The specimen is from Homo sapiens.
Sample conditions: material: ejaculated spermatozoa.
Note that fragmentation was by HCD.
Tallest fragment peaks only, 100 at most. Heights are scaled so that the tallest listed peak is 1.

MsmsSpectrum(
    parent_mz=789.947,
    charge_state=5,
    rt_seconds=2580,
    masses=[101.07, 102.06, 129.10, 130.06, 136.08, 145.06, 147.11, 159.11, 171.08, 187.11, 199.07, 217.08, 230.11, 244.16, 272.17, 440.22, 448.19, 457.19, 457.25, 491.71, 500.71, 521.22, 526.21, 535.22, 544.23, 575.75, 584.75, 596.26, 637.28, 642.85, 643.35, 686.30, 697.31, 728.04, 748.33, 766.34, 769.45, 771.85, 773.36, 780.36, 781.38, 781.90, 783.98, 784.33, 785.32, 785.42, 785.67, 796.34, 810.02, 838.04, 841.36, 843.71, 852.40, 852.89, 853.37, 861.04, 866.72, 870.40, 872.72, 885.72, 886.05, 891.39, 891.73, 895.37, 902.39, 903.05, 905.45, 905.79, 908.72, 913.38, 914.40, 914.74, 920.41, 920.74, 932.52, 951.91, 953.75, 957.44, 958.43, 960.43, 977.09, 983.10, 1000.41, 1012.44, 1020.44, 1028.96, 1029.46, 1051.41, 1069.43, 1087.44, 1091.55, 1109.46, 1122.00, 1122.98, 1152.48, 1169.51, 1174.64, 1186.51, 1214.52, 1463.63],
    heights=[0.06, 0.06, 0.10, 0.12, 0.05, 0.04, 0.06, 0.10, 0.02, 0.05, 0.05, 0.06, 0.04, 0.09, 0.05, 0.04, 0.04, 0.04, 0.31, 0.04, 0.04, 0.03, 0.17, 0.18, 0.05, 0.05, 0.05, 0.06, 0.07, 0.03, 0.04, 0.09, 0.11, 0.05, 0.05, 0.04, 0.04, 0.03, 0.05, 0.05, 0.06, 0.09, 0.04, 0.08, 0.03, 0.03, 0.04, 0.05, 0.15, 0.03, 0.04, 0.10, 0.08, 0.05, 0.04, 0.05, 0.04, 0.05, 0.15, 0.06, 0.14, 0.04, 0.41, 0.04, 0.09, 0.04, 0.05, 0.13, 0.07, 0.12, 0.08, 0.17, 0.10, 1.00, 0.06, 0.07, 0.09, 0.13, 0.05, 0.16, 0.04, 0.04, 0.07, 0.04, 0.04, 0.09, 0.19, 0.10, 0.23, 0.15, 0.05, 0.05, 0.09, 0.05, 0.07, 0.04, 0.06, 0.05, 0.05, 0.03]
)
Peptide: GSAGHWTSESSVSGSTGQWHSESGSFRPDSPGSGN[Deamidated]ARPN
Reliability: almost certain
Mods: deamidation on N35
Molecular formula: C163H237N53O63
Explained intensity: 63%
Bond coverage: 23 of 38
Protein: Fibrinogen alpha chain (FGA, P02671)
Residues: 368-406
Protein's organism: Homo sapiens
Measured neutral mass: 3944.699 Da
Order taken from the database: G1-S2, A3-W6, G17-Q18, S21-E22, S23-G24, S25-R27, P28-D29, G32-N35, A36-R37, P38-N39
Annotated peaks: 920.74 [y(27)³⁺] | 891.73 [y(26)³⁺] | 457.25 [y(4)] | 1069.43 [b(11)-H2O] | 535.22 [b(11)-H2O²⁺] | 960.43 [y(19)²⁺] | 872.72 [y(25)³⁺] | 810.02 [y(23)³⁺] | 1087.44 [b(11)] | 957.44 [y(10)] | 913.38 [b(9)] | 697.31 [b(7)] | 843.71 [y(24)³⁺] | 159.11 [int. SV-CO] | 1122.00 [y(21)²⁺] | 686.30 [y(20)³⁺] | 953.75 [y(28)³⁺] | 1028.96 [y(20)²⁺] | 784.33 [b(8)] | 852.40 [y(17)²⁺] | 1152.48 [y(12)-NH3] | 1000.41 [b(10)] | 637.28 [b(13)²⁺] | 951.91 [y(19)-NH3²⁺] | 217.08 [int. SE] | 102.06 [imm(E)] | 101.07 [imm(Q)] | 596.26 [b(6)] | 544.23 [b(11)²⁺] | 748.33 [b(22)³⁺] | 187.11 [int. SV] | 584.75 [b(12)-H2O²⁺] | 199.07 [int. SE-H2O] | 1186.51 [b(12)] | 780.36 [y(15)²⁺] | 870.40 [y(9)] | 773.36 [y(8)] | 1214.52 [y(23)²⁺] | 796.34 [b(24)³⁺] | 1020.44 [y(20)-NH3²⁺] | 1169.51 [y(12)] | 895.37 [b(9)-H2O] | 145.06 [b(2)] | 440.22 [y(4)-NH3] | 230.11 [y(2)] | 491.71 [b(10)-H2O²⁺] | 766.34 [b(8)-H2O] | 448.19 [b(9)-H2O²⁺] | 853.37 [y(9)-NH3] | 500.71 [b(10)²⁺] | 457.19 [b(9)²⁺] | 771.85 [y(15)-NH3²⁺]